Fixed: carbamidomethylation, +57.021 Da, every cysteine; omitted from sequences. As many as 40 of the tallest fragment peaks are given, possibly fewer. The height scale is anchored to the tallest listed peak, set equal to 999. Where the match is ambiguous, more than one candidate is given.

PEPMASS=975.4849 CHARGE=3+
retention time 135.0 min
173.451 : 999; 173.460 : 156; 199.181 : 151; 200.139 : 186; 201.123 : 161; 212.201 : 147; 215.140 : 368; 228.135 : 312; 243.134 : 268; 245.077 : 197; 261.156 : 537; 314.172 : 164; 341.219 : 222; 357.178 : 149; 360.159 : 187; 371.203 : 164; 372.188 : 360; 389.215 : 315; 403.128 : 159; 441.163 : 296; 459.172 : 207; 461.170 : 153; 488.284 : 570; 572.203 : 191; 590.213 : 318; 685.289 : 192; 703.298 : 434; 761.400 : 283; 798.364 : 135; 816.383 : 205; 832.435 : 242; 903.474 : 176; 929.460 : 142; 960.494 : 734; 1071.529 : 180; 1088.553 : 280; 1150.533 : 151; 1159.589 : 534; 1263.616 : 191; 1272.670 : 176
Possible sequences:
1) EDVDMIILATTTADYIAQGAACIVQNK - 99%
Elemental formula: C125H206N32O44S2
Error: +0.7 ppm
Explained intensity: 72%
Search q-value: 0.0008
Taxon: Fusobacterium nucleatum
Precursor neutral mass: 2923.433 Da
Fragment annotation: 200.139 int. VQ-28; 228.135 int. VQ; 245.077 b(2); 261.156 y(2); 341.219 int. IVQ; 360.159 int. DMI; 371.203 y(3)-18; 372.188 y(3)-17; 389.215 y(3); 441.163 b(4)-18; 459.172 b(4); 461.170 int. DVDM; 488.284 y(4); 572.203 b(5)-18; 590.213 b(5); 685.289 b(6)-18; 703.298 b(6); 761.400 y(6); 798.364 b(7)-18; 816.383 b(7); 832.435 y(7); 903.474 y(8); 929.460 b(8); 960.494 y(9); 1071.529 y(10)-17; 1088.553 y(10); 1159.589 y(11); 1272.670 y(12)

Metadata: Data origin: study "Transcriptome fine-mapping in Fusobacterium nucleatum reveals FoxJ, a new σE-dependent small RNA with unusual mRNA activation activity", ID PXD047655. The sample under study is from Fusobacterium nucleatum subsp. nucleatum ATCC 23726. Sample details: strain: ATCC 23726; material: cells; genome: NZ_CP028109.1. Digestion protease: trypsin. The instrument in this experiment was Orbitrap Fusion; ions were fragmented by HCD.